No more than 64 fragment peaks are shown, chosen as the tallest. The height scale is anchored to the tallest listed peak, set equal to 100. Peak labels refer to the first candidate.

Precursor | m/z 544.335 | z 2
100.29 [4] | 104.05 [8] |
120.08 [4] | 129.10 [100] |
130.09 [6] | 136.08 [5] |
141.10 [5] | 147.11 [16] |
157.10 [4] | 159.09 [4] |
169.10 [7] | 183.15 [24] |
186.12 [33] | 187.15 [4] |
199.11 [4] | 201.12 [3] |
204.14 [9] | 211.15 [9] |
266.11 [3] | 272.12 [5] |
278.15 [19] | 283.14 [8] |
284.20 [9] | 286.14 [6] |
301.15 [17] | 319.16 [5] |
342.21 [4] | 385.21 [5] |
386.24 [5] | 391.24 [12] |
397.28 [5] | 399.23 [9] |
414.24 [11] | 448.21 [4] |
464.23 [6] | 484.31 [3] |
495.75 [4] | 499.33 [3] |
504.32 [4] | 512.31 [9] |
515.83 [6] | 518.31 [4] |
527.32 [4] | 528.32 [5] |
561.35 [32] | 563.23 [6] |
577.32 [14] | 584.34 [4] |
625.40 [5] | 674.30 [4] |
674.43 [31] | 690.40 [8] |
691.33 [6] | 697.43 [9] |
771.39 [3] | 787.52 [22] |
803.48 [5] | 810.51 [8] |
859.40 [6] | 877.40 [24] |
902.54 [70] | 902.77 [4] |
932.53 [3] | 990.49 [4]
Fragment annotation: 147.11 = y1+ +K; 278.15 = y2+ +M; 391.24 = y3+ +L; 504.32 = y4+ +L; 561.35 = y5+ +G; 674.43 = y6+ +L; 787.52 = y7+ +L; 902.54 = y8+ +D; 515.83 = y9++ +K; 186.12 = b2+ +GK; 301.15 = b3+ +D; 414.24 = b4+ +L; 527.32 = b5+ +L; 584.34 = b6+ +G; 697.43 = b7+ +L; 810.51 = b8+ +L; 129.10 = y1-H2O+; 130.09 = y1-NH3+; 169.10 = b2-NH3+; 283.14 = b3-H2O+; 386.24 = a4+; 499.33 = a5+; 284.20 = int LLG; 342.21 = int DLL; 397.28 = int LLGL; 104.05 = Imm-M
Candidate: GKDLLGLLMK
How sure: 99%
Mods: none; Molecular formula: C49H90N12O13S; Calculated mass: 1086.6471 Da; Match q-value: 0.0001; Source protein: Looped-hinge helix DNA binding domain-containing protein, AbrB family (SAMN02745219_00239, A0A1M6AQT2); Position in protein: 63-72; Residues the ladder does not order: none
Probable co-eluting peptide: GVELIIGMTR/2 at m/z 544.81, with 157.10 = b2+; 286.14 = b3+; 399.23 = b4+; 464.23 = y4+; 512.31 = b5+; 577.32 = y5+; 625.40 = b6+; 690.40 = y6+; 803.48 = y7+; 932.53 = y8+

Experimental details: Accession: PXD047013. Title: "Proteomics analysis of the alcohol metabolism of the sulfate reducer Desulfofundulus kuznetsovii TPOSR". This one is from Desulfofundulus sp. TPOSR. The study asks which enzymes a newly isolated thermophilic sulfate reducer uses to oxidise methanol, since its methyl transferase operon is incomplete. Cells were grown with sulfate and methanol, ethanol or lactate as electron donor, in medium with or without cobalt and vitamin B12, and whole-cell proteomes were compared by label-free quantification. Sample details: strain: TPOSR (DSM 110707); genome: GCF_011393055.1; material: cells; treatment: lactate (20 mM) as electron donor; time: mid-exponential phase. Proteins were cut into peptides with trypsin. These are HCD spectra acquired on Orbitrap Exploris 480.